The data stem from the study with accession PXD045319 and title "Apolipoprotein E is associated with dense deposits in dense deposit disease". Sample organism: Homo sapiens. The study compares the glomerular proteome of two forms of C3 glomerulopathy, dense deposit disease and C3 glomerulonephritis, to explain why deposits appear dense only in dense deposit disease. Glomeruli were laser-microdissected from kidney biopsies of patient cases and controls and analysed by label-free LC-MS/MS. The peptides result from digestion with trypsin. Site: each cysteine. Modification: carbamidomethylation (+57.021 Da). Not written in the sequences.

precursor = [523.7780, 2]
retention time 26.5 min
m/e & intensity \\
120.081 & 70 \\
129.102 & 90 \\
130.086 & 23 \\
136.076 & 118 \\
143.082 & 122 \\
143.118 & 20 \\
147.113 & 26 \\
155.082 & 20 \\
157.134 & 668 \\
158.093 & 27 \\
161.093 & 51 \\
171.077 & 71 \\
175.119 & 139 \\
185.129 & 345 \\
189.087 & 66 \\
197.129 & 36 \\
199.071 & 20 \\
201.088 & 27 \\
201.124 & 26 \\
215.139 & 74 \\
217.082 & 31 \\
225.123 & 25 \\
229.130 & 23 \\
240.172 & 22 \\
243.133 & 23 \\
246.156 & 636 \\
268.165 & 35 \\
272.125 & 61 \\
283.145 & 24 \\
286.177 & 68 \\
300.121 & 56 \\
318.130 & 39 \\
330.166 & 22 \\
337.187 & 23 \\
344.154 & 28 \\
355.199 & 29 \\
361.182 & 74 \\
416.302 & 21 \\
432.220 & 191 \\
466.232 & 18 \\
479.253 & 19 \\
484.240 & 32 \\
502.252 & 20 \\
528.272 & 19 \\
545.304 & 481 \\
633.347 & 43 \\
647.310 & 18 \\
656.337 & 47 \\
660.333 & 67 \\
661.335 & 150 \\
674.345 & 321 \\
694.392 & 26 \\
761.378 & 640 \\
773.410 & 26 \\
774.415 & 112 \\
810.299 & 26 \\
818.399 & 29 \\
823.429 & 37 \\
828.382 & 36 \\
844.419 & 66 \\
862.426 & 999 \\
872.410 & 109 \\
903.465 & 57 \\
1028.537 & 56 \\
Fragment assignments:
y8 862.426
a2 157.134
y7 761.378
y2 246.156
y5 545.304
b2 185.129
y6 674.345
y4 432.220
y1 175.119
int. LT 215.139
y3 361.182
int. TS-H2O 171.077
b3 286.177
y8-H2O 844.419
int. TS 189.087
int. TSE-H2O 300.121
int. TS-CO 161.093
y6-H2O 656.337
int. TSE 318.130
int. LT-H2O 197.129
b3-H2O 268.165
b5-H2O 484.240
int. SE 217.082
b4-H2O 355.199
y3-NH3 344.154
y1-NH3 158.093
int. EL-H2O 225.123
y2-NH3 229.130
int. EL 243.133
int. SEL 330.166
int. SE-H2O 199.071
b5 502.252
y9-H2O^2 479.253
y5-NH3 528.272
Possible identities:
- ALTSELAN(+0.98)AR | 99%
Mods: deamidation on N8; Chemical formula: C43H75N13O17; Calculated mass: 1045.5404 Da; Explained intensity: 78%; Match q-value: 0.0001; From protein: Moesin (MSN, P26038); Species: Homo sapiens; Precursor neutral mass: 1045.541 Da; Order not shown by the fragments: A1-L2